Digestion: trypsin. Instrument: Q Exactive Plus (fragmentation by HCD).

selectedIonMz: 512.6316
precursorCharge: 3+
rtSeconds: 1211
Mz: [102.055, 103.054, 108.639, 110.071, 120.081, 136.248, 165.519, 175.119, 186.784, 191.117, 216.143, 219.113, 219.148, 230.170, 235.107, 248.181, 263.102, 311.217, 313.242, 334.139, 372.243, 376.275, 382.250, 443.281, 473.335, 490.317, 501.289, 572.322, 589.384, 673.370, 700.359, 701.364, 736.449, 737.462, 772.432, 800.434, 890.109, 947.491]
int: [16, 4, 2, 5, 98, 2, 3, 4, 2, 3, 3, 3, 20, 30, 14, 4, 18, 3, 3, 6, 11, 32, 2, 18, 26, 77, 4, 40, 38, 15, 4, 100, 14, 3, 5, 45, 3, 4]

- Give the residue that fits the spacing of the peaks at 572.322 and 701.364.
  Peak-to-peak difference 129.042; matches glutamate (E), residue mass 129.043.

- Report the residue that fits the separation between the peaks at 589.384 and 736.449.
  The residue matching the gap of 147.065 is phenylalanine (F), residue mass 147.068.

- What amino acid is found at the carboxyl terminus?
  Lysine, symbol K.

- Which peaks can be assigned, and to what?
  102.06 (E immonium); 120.08 (F immonium); 230.17 (whole tag); 372.24 (b2); 376.28 (y1); 443.28 (b3); 490.32 (y2); 572.32 (b4); 589.38 (y3); 673.37 (a5); 701.36 (b5); 736.45 (y4); 800.43 (b6); 947.49 (b7)

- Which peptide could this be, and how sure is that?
  [TMT6plex]-AAAEEVFVNK[TMT6plex]
How sure: confident, 99%
Alternative assignments: none

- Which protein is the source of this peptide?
  Crossover junction endodeoxyribonuclease RuvC (ruvC, A0A222ESQ5), residues 65 to 74.